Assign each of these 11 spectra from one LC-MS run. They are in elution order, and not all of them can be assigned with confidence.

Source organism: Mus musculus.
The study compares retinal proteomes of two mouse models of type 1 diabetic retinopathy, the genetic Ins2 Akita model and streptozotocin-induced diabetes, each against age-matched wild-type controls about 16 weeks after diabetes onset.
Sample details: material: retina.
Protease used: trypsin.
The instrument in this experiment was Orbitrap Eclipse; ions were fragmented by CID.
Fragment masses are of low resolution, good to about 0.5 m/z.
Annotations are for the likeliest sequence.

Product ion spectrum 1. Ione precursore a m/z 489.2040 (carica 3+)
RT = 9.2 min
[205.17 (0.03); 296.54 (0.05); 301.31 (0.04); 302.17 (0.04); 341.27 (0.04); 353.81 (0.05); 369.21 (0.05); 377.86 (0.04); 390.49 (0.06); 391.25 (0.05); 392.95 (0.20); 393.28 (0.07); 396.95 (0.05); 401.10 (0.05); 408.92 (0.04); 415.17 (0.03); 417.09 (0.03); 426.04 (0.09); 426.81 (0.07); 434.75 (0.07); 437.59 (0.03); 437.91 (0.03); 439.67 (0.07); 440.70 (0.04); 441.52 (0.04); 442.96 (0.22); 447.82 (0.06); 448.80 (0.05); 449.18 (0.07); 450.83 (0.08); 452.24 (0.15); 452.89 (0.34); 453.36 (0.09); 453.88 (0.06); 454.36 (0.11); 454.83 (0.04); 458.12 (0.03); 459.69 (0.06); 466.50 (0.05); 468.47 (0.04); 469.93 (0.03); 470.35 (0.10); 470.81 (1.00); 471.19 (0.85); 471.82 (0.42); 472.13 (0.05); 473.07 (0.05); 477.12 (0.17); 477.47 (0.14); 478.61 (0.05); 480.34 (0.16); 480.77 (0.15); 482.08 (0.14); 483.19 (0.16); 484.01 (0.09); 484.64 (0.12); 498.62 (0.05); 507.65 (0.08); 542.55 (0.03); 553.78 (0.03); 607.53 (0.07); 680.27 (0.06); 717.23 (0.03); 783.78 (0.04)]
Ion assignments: -
What it could be: unknown

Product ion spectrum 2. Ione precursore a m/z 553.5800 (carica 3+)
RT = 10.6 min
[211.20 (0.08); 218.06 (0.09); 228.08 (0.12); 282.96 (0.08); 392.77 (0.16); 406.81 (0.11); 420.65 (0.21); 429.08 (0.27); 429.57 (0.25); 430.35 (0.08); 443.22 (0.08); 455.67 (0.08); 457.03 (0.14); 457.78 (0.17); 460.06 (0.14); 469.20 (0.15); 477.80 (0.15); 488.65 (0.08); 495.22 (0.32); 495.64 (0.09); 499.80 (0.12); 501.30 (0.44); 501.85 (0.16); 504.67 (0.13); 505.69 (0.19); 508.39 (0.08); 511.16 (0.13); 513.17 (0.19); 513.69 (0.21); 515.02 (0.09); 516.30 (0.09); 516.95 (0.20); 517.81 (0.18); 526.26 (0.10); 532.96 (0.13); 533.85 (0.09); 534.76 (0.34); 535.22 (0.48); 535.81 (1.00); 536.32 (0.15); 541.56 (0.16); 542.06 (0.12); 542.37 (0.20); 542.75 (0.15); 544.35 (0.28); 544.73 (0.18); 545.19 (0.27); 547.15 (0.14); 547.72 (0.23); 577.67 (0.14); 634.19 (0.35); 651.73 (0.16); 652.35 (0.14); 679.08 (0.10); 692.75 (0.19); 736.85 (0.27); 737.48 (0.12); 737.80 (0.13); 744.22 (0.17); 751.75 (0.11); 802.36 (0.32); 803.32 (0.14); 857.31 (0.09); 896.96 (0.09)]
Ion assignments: 218.06 -> y2, 443.22 -> b5, 477.80 -> b10++, 513.17 -> b11++, 547.72 -> p-H2O+++, 577.67 -> b12++, 634.19 -> y6, 736.85 -> y15++, 802.36 -> y8, 803.32 -> y8 isotope, 857.31 -> b9
What it could be:
- ADAGKDANNPAEN[Deamidated]GDAK | fairly confident
Modifications: deamidation on N13; Error: +0.1 ppm; Explained intensity: 18%; Protein's organism: Mus musculus; Order taken from the database: A1-D2, A3-K5, D6-N9, N13-D15, A16-K17

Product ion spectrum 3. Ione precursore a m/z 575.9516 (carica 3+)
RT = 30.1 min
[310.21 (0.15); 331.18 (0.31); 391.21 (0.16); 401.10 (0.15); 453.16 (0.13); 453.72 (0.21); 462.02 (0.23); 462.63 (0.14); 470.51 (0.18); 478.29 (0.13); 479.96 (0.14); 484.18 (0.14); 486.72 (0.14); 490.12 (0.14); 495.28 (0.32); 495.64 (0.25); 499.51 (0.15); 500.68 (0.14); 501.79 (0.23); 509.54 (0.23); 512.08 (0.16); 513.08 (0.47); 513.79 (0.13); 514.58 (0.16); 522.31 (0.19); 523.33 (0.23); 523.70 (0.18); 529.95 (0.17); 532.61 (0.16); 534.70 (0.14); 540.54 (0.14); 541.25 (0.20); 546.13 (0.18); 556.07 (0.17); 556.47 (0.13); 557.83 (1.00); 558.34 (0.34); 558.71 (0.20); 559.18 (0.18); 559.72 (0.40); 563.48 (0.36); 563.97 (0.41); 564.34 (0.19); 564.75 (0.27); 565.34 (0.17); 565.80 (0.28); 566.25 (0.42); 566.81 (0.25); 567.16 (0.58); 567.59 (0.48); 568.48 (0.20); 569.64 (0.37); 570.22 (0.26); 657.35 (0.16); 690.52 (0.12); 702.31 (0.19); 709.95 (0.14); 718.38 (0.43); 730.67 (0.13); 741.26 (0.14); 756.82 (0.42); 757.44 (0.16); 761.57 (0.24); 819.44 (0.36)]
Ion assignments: 331.18 -> y7++, 453.72 -> y10++, 495.28 -> b10-H2O++, 546.13 -> y6, 569.64 -> p-H2O+++, 690.52 -> y15++, 702.31 -> b7-H2O, 718.38 -> y8, 761.57 -> b16++, 819.44 -> b8
What it could be:
- MLTGDTTVTSGDATVAGK as its M+1 isotope | tentative

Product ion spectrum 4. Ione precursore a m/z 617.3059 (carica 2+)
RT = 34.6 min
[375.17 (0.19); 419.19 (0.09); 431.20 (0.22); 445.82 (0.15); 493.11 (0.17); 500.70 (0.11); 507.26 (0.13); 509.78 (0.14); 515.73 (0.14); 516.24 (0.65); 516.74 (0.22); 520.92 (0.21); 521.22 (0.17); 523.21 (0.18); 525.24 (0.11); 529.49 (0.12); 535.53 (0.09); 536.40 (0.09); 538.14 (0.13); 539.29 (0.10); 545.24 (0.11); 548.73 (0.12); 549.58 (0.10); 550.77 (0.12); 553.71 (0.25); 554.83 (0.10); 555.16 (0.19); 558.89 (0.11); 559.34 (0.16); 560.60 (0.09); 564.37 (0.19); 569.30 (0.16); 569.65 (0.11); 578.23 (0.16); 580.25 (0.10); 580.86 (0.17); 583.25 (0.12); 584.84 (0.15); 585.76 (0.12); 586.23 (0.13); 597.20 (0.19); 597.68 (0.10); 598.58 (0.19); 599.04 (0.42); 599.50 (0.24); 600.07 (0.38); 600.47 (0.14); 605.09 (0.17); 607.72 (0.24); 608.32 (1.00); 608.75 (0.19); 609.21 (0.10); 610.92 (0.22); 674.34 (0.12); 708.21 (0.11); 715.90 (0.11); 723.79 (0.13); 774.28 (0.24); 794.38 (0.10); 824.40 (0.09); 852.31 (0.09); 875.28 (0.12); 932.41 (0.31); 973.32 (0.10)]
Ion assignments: 375.17 -> y4, 516.24 -> y10++, 608.32 -> p-H2O++, 774.28 -> y7, 875.28 -> y8, 932.41 -> y9, 973.32 -> b9
What it could be:
- VCVGTWNVNGGK | confident
Modifications: none; Error: +0.0 ppm; Explained intensity: 23%; Protein's organism: Mus musculus; Order taken from the database: V1-C2, W6-V8, G10-K12

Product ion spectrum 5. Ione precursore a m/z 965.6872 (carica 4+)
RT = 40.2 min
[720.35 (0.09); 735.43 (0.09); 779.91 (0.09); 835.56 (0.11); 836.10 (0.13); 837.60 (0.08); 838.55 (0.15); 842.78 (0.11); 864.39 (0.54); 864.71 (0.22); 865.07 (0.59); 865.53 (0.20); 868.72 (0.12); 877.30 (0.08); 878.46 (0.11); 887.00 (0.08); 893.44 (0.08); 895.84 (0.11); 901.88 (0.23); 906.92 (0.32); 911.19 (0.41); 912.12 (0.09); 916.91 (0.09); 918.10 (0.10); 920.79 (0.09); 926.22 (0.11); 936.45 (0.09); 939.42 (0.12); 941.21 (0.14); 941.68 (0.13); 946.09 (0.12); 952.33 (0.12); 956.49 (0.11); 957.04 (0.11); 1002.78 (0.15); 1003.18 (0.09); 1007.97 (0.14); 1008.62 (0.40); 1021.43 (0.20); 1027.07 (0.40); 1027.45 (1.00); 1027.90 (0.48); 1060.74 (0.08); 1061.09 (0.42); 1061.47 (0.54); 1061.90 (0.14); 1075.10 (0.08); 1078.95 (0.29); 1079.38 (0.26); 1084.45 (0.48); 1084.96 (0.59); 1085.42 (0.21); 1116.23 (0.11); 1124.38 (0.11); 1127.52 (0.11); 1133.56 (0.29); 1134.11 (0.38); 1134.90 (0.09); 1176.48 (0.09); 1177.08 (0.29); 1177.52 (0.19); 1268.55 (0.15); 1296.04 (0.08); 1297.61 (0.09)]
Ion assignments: -
What it could be: no peptide assigned

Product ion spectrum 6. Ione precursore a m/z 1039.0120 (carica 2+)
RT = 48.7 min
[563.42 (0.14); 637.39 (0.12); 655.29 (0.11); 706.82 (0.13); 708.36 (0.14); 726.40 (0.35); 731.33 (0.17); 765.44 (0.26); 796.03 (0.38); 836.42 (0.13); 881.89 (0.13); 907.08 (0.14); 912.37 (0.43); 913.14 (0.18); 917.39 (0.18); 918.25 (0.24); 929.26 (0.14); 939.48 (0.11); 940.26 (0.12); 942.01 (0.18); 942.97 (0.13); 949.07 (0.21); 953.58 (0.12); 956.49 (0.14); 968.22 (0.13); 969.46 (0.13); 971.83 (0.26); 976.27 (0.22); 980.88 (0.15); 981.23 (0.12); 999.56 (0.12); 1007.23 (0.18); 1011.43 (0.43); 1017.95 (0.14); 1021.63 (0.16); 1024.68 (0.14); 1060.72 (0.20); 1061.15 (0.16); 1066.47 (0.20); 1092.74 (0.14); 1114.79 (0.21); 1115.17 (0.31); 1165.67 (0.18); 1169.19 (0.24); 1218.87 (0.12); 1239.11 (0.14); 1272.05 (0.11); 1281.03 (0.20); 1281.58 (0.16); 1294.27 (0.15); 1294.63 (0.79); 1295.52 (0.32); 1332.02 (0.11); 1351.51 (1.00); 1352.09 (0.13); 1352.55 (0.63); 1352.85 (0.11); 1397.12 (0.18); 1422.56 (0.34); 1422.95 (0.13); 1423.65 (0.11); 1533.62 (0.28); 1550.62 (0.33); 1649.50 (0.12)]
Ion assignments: 563.42 -> y5, 637.39 -> b7-H2O, 655.29 -> b7, 708.36 -> b8-H2O, 726.40 -> b8, 765.44 -> b9-H2O, 881.89 -> y16++, 912.37 -> y8, 1011.43 -> y9, 1066.47 -> b11, 1165.67 -> b12, 1294.63 -> y11, 1295.52 -> y11 isotope, 1351.51 -> y12, 1422.56 -> y13, 1533.62 -> y14-NH3, 1550.62 -> y14
What it could be:
- AGSVLVQAGPWVGYEQANCK | fairly confident
Modifications: none; Error: -0.2 ppm; Explained intensity: 41%; Protein's organism: Mus musculus; Order taken from the database: A1-V4, L5-V6, P10-W11, G13-E15, Q16-K20

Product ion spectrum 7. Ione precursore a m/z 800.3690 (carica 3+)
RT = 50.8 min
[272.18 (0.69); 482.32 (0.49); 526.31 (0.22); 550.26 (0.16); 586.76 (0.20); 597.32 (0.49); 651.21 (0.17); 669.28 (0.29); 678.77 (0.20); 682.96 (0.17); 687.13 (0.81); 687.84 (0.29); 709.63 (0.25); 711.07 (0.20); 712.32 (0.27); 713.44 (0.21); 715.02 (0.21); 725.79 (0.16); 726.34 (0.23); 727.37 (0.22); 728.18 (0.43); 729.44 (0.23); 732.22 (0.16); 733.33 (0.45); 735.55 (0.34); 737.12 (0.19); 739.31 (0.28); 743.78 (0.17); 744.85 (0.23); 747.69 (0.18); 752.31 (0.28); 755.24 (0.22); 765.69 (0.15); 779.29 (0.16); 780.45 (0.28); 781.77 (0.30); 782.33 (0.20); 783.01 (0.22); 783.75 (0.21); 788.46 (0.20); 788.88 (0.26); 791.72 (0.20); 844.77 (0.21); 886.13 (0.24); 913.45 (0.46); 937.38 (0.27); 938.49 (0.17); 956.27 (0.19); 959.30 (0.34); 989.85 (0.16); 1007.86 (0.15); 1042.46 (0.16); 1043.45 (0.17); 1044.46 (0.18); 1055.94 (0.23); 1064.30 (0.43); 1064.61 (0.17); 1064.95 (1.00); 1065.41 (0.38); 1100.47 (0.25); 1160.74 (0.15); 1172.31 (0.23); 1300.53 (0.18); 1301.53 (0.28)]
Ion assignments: 272.18 -> y2, 482.32 -> y4, 526.31 -> b6, 550.26 -> y9++, 586.76 -> b12++, 597.32 -> y5 or b7, 678.77 -> y11++, 712.32 -> y6 or b8, 728.18 -> y12++, 743.78 -> b14++, 782.33 -> y7-NH3, 844.77 -> y14++ or b16++, 913.45 -> y8, 937.38 -> y16++, 959.30 -> b18++, 1007.86 -> b19++, 1043.45 -> b11, 1064.95 -> b20++, 1300.53 -> b13
What it could be:
- AALAQAADCEVEQWNSDDPIPR | fairly confident
Modifications: none; Error: -0.3 ppm; Explained intensity: 36%; Protein's organism: Mus musculus; Order taken from the database: A1-A6, A7-E10, N15-D18, P21-R22

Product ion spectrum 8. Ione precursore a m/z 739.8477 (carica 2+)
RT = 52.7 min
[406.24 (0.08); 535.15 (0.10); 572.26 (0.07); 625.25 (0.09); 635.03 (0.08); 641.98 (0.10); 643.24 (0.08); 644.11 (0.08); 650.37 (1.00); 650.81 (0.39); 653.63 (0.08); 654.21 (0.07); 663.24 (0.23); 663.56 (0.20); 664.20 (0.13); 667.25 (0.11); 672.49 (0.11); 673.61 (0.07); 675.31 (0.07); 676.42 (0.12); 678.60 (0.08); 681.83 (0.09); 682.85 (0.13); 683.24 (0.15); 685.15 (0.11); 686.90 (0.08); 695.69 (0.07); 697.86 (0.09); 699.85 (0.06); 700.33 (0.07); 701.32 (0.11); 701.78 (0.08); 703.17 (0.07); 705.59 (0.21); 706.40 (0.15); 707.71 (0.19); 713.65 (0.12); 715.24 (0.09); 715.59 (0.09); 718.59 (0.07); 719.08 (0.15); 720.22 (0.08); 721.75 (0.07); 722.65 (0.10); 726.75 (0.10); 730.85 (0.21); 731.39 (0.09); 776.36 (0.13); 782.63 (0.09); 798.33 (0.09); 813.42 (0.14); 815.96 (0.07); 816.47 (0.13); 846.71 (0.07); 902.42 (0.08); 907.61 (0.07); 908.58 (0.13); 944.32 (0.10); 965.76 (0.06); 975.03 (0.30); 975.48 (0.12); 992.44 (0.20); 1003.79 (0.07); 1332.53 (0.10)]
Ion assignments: 406.24 -> y3, 535.15 -> y4, 572.26 -> b5-H2O, 663.24 -> y5, 703.17 -> b6, 730.85 -> p-H2O++, 776.36 -> y6, 798.33 -> b7-H2O, 816.47 -> b7, 944.32 -> b8, 992.44 -> y8, 1332.53 -> b11
What it could be:
- EDLECLIQEQMK | confident
Modifications: none; Error: +1.1 ppm; Explained intensity: 19%; Protein's organism: Mus musculus; Order taken from the database: E1-E4, C5-L6, Q10-M11

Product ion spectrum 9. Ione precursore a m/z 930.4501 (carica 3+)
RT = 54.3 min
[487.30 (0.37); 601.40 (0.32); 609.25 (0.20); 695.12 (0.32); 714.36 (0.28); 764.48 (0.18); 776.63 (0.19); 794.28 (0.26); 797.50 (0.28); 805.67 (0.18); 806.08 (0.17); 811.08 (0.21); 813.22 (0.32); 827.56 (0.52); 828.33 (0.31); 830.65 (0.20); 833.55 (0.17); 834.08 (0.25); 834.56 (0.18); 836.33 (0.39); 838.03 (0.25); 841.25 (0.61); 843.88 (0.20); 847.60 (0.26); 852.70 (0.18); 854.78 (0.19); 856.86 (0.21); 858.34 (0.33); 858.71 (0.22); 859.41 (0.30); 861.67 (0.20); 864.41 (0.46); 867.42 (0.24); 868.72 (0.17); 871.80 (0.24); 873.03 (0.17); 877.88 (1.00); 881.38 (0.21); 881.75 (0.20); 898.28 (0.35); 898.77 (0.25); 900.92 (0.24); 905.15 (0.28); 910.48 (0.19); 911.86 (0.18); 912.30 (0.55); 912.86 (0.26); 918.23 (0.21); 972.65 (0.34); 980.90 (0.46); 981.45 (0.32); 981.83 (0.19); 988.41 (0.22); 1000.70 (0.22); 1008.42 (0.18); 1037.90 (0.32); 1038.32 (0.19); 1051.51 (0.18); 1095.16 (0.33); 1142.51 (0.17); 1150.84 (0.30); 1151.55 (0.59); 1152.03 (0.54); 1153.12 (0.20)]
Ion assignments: 487.30 -> y5, 714.36 -> y7, 827.56 -> y8, 858.34 -> b8, 980.90 -> b17++, 1037.90 -> b18++
What it could be:
- QPNENGMSIQNENFEEVINLPVGSK as its M+2 isotope | doubtful
- QPNEN[Deamidated]GMSIQNENFEEVINLPVGSK as its M+1 isotope | doubtful
Deamidation and a 13C precursor both add about 1 Da.

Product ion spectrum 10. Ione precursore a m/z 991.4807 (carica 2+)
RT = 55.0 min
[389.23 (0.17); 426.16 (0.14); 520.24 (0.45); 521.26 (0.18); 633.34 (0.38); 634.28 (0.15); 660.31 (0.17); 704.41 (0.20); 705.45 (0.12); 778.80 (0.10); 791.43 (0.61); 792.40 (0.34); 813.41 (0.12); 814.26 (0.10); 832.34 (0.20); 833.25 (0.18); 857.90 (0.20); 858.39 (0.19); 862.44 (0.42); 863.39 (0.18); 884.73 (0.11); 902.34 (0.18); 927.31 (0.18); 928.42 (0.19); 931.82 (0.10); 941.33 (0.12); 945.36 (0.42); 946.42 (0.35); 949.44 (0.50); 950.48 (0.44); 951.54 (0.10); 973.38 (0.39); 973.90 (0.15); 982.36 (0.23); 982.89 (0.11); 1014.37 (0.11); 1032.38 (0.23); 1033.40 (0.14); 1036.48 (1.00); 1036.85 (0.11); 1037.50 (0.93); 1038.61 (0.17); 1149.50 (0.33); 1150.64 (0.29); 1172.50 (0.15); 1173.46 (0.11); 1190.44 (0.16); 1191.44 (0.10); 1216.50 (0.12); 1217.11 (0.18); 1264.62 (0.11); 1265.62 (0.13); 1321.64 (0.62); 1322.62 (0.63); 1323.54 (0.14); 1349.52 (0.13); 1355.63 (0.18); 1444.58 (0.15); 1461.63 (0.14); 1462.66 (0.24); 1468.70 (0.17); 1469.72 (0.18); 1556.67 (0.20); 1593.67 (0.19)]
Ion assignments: 832.34 -> b6, 927.31 -> b7-H2O, 928.42 -> b7-NH3, 945.36 -> b7, 950.48 -> y8, 951.54 -> y8 isotope, 982.36 -> p-H2O++, 1014.37 -> b8-H2O, 1032.38 -> b8, 1033.40 -> b8 isotope, 1037.50 -> y9, 1038.61 -> y9 isotope
What it could be:
- C[Carbamidomethyl]YKSRHLSSQSLLDC[Carbamidomethyl]K | tentative

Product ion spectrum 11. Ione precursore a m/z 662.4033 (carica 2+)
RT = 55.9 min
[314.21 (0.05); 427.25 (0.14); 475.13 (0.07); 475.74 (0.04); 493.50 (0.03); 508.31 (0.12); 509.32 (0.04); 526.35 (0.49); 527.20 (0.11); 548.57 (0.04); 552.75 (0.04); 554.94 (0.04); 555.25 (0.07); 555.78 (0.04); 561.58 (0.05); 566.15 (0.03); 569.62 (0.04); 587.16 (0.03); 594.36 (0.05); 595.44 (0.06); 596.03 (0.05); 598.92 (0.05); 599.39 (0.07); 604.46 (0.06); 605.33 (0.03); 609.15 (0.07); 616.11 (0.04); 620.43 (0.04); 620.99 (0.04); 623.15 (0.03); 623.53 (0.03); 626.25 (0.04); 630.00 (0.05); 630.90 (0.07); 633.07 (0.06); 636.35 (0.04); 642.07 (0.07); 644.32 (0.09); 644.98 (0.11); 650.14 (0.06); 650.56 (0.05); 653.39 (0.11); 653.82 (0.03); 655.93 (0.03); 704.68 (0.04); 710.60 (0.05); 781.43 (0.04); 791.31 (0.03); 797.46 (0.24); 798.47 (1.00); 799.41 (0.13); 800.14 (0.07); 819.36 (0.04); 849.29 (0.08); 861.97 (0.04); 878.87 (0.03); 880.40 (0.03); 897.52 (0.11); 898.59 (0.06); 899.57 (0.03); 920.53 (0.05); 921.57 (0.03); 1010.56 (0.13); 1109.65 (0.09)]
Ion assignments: 314.21 -> b3, 427.25 -> b4, 475.13 -> y4, 508.31 -> b5-H2O, 526.35 -> b5, 527.20 -> b5 isotope, 595.44 -> a6, 623.53 -> b6, 653.39 -> p-H2O++, 781.43 -> y7-NH3, 798.47 -> y7, 799.41 -> y7 isotope, 897.52 -> y8, 898.59 -> y8 isotope, 920.53 -> b9, 921.57 -> b9 isotope, 1010.56 -> y9, 1109.65 -> y10
What it could be:
- TLVLVPLLANN[Deamidated]R | tentative
- TLVLVPLLAN[Deamidated]NR | doubtful
Positional isomers that this scan does not fully resolve.
Protein's organism: Mus musculus